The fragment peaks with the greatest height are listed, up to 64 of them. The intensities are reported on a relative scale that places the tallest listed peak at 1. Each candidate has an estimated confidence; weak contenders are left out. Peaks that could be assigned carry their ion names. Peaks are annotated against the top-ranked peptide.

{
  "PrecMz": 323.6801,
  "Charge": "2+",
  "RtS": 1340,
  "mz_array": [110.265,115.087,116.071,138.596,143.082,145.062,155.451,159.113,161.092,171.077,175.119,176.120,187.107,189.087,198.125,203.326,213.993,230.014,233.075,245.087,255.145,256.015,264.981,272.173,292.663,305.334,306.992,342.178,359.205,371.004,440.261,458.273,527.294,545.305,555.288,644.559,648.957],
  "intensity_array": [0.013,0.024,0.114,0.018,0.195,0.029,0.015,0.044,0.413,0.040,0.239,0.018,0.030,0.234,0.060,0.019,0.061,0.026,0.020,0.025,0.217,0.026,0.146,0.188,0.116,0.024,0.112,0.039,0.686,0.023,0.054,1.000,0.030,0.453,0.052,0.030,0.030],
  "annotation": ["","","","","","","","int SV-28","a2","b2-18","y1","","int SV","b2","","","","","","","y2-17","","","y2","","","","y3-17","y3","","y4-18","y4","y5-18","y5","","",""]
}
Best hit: TSVSPR
Match confidence: almost certain, 99%
Other candidates: n/a
Elemental formula: C26H47N9O10; Calculated mass: 645.3446 Da; Mass error: +1.6 ppm; Explained intensity: 75%; Bonds covered: 5 of 5; Precursor neutral mass: 645.346 Da

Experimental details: Source species: Homo sapiens. Digestion of the proteins employed trypsin. Fragmentation used: HCD.